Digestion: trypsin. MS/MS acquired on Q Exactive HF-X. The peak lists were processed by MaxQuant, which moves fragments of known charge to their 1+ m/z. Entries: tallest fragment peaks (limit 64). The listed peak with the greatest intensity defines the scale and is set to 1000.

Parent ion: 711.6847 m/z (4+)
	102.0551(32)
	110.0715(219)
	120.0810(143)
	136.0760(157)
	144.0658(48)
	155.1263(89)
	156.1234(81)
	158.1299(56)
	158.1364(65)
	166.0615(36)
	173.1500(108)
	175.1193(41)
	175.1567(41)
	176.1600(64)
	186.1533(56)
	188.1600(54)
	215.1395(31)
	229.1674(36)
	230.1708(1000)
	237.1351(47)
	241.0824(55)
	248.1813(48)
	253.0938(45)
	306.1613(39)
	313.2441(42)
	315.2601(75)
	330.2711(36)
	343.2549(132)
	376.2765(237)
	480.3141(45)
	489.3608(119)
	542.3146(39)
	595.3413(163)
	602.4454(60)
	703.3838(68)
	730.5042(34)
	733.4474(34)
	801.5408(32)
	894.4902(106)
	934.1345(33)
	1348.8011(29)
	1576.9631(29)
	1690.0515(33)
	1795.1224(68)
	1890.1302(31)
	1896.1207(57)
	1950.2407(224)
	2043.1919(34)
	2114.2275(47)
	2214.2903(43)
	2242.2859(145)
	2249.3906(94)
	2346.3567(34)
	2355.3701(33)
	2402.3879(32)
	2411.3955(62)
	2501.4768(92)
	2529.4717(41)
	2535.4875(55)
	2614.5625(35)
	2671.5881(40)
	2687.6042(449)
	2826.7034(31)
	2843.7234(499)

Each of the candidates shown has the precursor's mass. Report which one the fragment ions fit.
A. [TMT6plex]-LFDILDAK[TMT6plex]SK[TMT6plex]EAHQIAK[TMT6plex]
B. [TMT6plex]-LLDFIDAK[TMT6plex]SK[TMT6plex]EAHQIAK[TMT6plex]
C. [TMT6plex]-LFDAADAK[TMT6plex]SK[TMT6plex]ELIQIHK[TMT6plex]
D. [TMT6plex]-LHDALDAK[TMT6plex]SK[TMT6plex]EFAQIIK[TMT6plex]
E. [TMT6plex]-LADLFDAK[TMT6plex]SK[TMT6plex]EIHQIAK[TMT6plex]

D - [TMT6plex]-LHDALDAK[TMT6plex]SK[TMT6plex]EFAQIIK[TMT6plex].

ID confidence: almost certain
Peaks accounted for: y1 376.2765 | y2 489.3608 | y3 602.4454 | y4 730.5042 | y5 801.5408 | y11 1950.2407 | y14 2249.3906 | y16 2501.4768 | b1 343.2549 | b2 480.3141 | b3 595.3413 | b6 894.4902 | b11 1896.1207 | b12 2043.1919 | b13 2114.2275 | b14 2242.2859 | b15 2355.3701 | a1 315.2601 | a14 2214.2903 | precursor 2843.7234 | Imm-E 102.0551 | Imm-H 110.0715 | Imm-F 120.0810 | cleaved tag 230.1708